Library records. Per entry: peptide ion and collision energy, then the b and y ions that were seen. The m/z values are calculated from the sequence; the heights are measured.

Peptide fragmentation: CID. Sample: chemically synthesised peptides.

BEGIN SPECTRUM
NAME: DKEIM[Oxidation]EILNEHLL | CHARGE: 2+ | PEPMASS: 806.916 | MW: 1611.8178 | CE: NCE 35
# Peak m/z  I  assignment
244.129  22  b2
245.186  10  y2
373.172  60  b3
382.245  82  y3
426.253  5  y7^2
438.213  3  b7^2
486.256  79  b4
511.287  53  y4
551.776  14  b9^2
564.292  9  y9^2
616.297  23  b10^2
620.834  20  y10^2
625.330  199  y5
633.291  56  b5
684.827  999  b11^2
685.355  999  y11^2
738.414  276  y6
741.369  597  b12^2
749.403  351  y12^2
762.334  85  b6
851.499  107  y7
875.418  205  b7
980.541  139  y8
988.502  220  b8
1102.545  88  b9
1127.577  204  y9
1231.588  204  b10
1240.661  115  y10
1368.646  41  b11
1369.703  109  y11
1481.730  1  b12
END SPECTRUM

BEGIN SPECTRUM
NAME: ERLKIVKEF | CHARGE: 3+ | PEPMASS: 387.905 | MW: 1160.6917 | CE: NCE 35
# Peak m/z  I  assignment
166.086  53  y1
200.121  1  b3^2
212.116  1  y3^2
261.650  3  y4^2
264.169  3  b4^2
286.151  15  b2
295.129  11  y2
318.192  146  y5^2
320.711  98  b5^2
370.245  17  b6^2
382.239  999  y6^2
399.235  9  b3
423.224  63  y3
434.292  47  b7^2
438.781  5  y7^2
498.814  177  b8^2
516.832  3  y8^2
522.292  136  y4
527.330  139  b4
635.376  38  y5
640.414  4  b5
739.482  9  b6
763.471  1  y6
876.555  1  y7
END SPECTRUM

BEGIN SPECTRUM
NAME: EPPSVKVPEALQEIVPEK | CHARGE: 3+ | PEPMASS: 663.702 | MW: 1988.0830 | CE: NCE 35
# Peak m/z  I  assignment
187.108  1  y3^2
227.103  39  b2
276.155  18  y2
293.184  1  y5^2
319.679  2  b6^2
324.155  6  b3
369.213  6  b7^2
373.208  999  y3
411.187  9  b4
417.740  2  b8^2
421.735  171  y7^2
472.277  549  y4
478.277  68  y8^2
482.261  3  b9^2
510.256  30  b5
513.795  27  y9^2
574.322  25  b11^2
578.316  13  y10^2
585.361  270  y5
626.843  129  y11^2
638.351  91  b6
676.377  19  y12^2
702.872  11  b13^2
714.403  348  y6
737.419  29  b7
740.424  309  y13^2
759.414  48  b14^2
789.959  11  y14^2
808.948  117  b15^2
833.475  28  y15^2
834.472  15  b8
842.462  370  y7
857.475  7  b16^2
882.001  239  y16^2
921.996  18  b17^2
930.527  5  y17^2
955.546  31  y8
963.515  4  b9
1026.583  11  y9
1034.552  2  b10
1147.636  6  b11
1155.626  3  y10
1252.678  4  y11
1275.694  1  b12
1351.747  1  y12
END SPECTRUM

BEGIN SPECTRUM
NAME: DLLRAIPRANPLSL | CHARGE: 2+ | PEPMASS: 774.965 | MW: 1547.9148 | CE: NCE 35
# Peak m/z  I  assignment
219.134  1  y2
229.118  5  b2
332.218  1  y3
342.202  9  b3
385.730  2  y7^2
390.242  1  b7^2
429.271  17  y4
434.256  1  y8^2
468.293  23  b8^2
498.303  31  b4
503.811  22  b9^2
526.317  4  y10^2
543.314  11  y5
560.833  73  b10^2
569.341  17  b5
604.367  30  y11^2
609.359  5  b11^2
614.351  3  y6
660.909  192  y12^2
665.901  44  b12^2
682.425  94  b6
709.417  71  b13^2
717.451  999  y13^2
770.452  1  y7
779.477  2  b7
867.505  118  y8
935.578  9  b8
980.589  51  y9
1006.616  5  b9
1051.626  105  y10
1120.659  14  b10
1207.727  1  y11
1217.711  1  b11
1320.811  4  y12
1330.795  1  b12
1417.827  1  b13
END SPECTRUM

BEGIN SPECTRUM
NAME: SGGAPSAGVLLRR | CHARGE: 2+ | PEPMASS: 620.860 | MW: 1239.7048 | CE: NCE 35
# Peak m/z  I  assignment
175.119  40  y1
202.082  207  b3
273.119  140  b4
331.220  32  y2
357.243  46  y6^2
370.172  35  b5
392.761  96  y7^2
436.277  22  y8^2
444.304  46  y3
457.204  31  b6
484.804  999  y9^2
520.322  244  y10^2
528.241  79  b7
533.804  13  b12^2
548.833  188  y11^2
557.388  152  y4
577.344  107  y12^2
585.263  64  b8
656.457  60  y5
684.331  62  b9
713.478  93  y6
784.515  59  y7
797.415  44  b10
871.547  57  y8
910.499  28  b11
968.600  191  y9
1039.637  19  y10
1066.600  620  b12
END SPECTRUM

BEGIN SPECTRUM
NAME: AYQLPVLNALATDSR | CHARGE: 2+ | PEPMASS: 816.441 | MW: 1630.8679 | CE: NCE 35
# Peak m/z  I  assignment
235.108  7  b2
262.151  28  y2
363.166  175  b3
367.196  1  y7^2
377.178  21  y3
424.217  2  y8^2
476.250  146  b4
478.226  53  y4
530.293  3  y10^2
549.263  102  y5
573.303  11  b5
578.820  43  y11^2
635.362  50  y12^2
662.347  57  y6
672.372  33  b6
699.391  70  y13^2
733.384  52  y7
780.923  6  y14^2
785.456  63  b7
847.427  110  y8
899.499  23  b8
960.511  73  y9
970.536  34  b9
1059.579  23  y10
1083.620  68  b10
1154.657  50  b11
1156.632  999  y11
1255.704  21  b12
1269.716  116  y12
1370.731  17  b13
1397.775  6  y13
1457.763  6  b14
END SPECTRUM

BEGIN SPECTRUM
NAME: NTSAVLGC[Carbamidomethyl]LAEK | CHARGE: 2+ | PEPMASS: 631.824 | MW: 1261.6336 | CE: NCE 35
# Peak m/z  I  assignment
216.098  89  b2
276.155  101  y2
303.130  19  b3
339.168  14  y6^2
347.193  105  y3
374.167  59  b4
445.244  48  y8^2
460.277  105  y4
473.235  211  b5
524.279  63  y10^2
586.320  381  b6
620.307  151  y5
643.341  19  b7
677.329  999  y6
790.413  520  y7
803.372  36  b8
889.481  322  y8
916.456  83  b9
960.518  127  y9
987.493  219  b10
1047.550  261  y10
1116.535  117  b11
END SPECTRUM

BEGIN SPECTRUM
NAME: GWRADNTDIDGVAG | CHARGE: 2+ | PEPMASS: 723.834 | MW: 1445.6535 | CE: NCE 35
# Peak m/z  I  assignment
244.108  9  b2
246.145  4  y3
303.166  7  y4
400.209  38  b3
401.186  4  b7^2
418.193  34  y5
458.699  9  b8^2
471.246  17  b4
515.241  11  b9^2
531.277  27  y6
572.755  19  b10^2
586.273  39  b5
601.265  99  b11^2
602.284  13  y12^2
646.304  28  y7
650.799  999  b12^2
686.318  600  b13^2
695.323  82  y13^2
700.316  57  b6
747.352  13  y8
801.364  22  b7
861.395  15  y9
916.391  56  b8
976.422  4  y10
1029.475  102  b9
1047.459  20  y11
1144.502  57  b10
1201.523  45  b11
1203.560  4  y12
1300.592  36  b12
1371.629  1  b13
END SPECTRUM

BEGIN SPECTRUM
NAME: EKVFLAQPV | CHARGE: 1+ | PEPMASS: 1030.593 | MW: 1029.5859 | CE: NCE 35
# Peak m/z  I  assignment
343.198  3  y3
357.213  7  b3
414.235  1  y4
504.282  14  b4
527.319  12  y5
617.366  72  b5
674.387  31  y6
688.403  135  b6
773.456  9  y7
816.461  999  b7
901.551  16  y8
913.514  40  b8
END SPECTRUM

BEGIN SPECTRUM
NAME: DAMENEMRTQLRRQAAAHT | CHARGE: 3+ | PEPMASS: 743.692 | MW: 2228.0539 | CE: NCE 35
# Peak m/z  I  assignment
257.124  110  y2
318.112  73  b3
328.162  54  y3
399.199  86  y4
447.154  68  b4
470.236  155  y5
489.194  31  b8^2
512.294  92  y9^2
539.718  102  b9^2
576.323  174  y10^2
598.294  234  y6
603.748  38  b10^2
626.847  735  y11^2
690.240  845  b6
754.395  177  y7
770.418  587  y13^2
816.391  393  b13^2
821.280  75  b7
834.939  82  y14^2
880.420  292  b14^2
891.961  163  y15^2
910.497  94  y8
915.939  392  b15^2
951.457  340  b16^2
956.482  392  y16^2
977.382  146  b8
986.976  999  b17^2
1022.002  136  y17^2
1023.581  123  y9
1055.505  126  b18^2
1057.521  40  y18^2
1078.429  49  b9
1151.639  15  y10
1206.488  52  b10
1252.687  2  y11
1319.572  41  b11
1475.673  24  b12
END SPECTRUM

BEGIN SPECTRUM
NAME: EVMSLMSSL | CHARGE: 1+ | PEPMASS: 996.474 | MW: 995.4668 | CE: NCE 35
# Peak m/z  I  assignment
306.166  11  y3
360.159  72  b3
437.206  83  y4
447.191  43  b4
550.291  167  y5
560.275  490  b5
637.323  246  y6
691.315  999  b6
768.363  272  y7
778.347  691  b7
865.379  983  b8
867.431  27  y8
END SPECTRUM

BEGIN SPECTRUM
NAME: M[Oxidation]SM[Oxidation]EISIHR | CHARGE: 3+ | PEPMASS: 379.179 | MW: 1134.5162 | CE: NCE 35
# Peak m/z  I  assignment
156.593  71  y2^2
175.119  74  y1
213.135  88  y3^2
235.075  58  b2
256.651  300  y4^2
312.178  604  y2
313.193  999  y5^2
377.714  5  y6^2
382.110  3  b3
425.262  292  y3
451.232  445  y7^2
481.210  37  b8^2
494.748  388  y8^2
511.153  232  b4
512.294  457  y4
624.237  50  b5
625.378  35  y5
711.269  61  b6
754.421  9  y6
824.353  6  b7
END SPECTRUM

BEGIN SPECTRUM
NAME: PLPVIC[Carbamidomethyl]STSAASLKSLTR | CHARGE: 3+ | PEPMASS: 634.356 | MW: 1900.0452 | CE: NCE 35
# Peak m/z  I  assignment
195.129  1  y3^2
211.144  40  b2
276.167  1  y2
308.197  2  b3
359.235  1  y6^2
389.251  1  y3
402.751  2  y7^2
407.265  8  b4
438.269  2  y8^2
473.788  1  y9^2
476.283  5  y4
517.304  3  y10^2
520.349  8  b5
567.828  6  y11^2
604.378  5  y5
611.344  16  y12^2
680.380  5  b6
691.359  46  y13^2
713.392  5  b14^2
717.462  1  y6
747.901  64  y14^2
767.412  2  b7
797.435  21  y15^2
804.494  3  y7
813.450  3  b16^2
845.961  999  y16^2
868.460  1  b8
875.531  3  y8
902.503  9  y17^2
946.568  1  y9
1026.529  1  b10
1033.600  1  y10
1097.566  1  b11
1134.648  1  y11
1381.710  1  y13
END SPECTRUM

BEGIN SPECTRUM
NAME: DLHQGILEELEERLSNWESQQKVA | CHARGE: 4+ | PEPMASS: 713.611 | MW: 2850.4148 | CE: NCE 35
# Peak m/z  I  assignment
223.142  2  y4^2
229.118  7  b2
276.132  3  b5^2
287.171  3  y5^2
317.218  13  y3
330.687  6  y6^2
366.177  6  b3
389.216  5  b7^2
395.209  5  y7^2
445.277  16  y4
453.738  17  b8^2
482.588  12  y12^3
488.248  11  y8^2
494.236  16  b4
518.259  27  b9^2
525.602  16  y13^3
545.270  11  y9^2
551.257  14  b5
559.293  16  b14^3
568.616  10  y14^3
573.336  19  y5
574.801  83  b10^2
588.304  58  b15^3
588.786  58  y10^2
606.311  15  y15^3
626.318  25  b16^3
639.322  48  b11^2
645.328  9  y11^2
649.325  34  y16^3
660.367  119  y6
664.341  49  b6
688.345  84  b17^3
723.378  6  y12^2
730.034  4  y18^3
731.359  122  b18^3
760.369  30  b19^3
767.729  11  y19^3
777.425  13  b7
781.894  22  b13^2
786.736  13  y20^3
789.410  26  y7
803.056  5  b20^3
838.436  125  b14^2
845.742  63  b21^3
852.421  47  y14^2
875.109  11  y22^3
881.952  87  b15^2
888.440  999  b22^3
906.468  17  b8
908.963  15  y15^2
912.803  27  y23^3
921.463  749  b23^3
938.974  228  b16^2
973.484  11  y16^2
975.489  18  y8
1032.013  112  b17^2
1035.510  9  b9
1038.006  6  y17^2
1089.532  6  y9
1094.548  4  y18^2
1096.535  86  b18^2
1140.051  18  b19^2
1148.595  7  b10
1176.564  2  y10
1179.600  2  y20^2
1204.080  38  b20^2
1243.630  1  y21^2
1268.109  132  b21^2
1277.637  1  b11
1289.648  1  y11
1406.680  1  b12
END SPECTRUM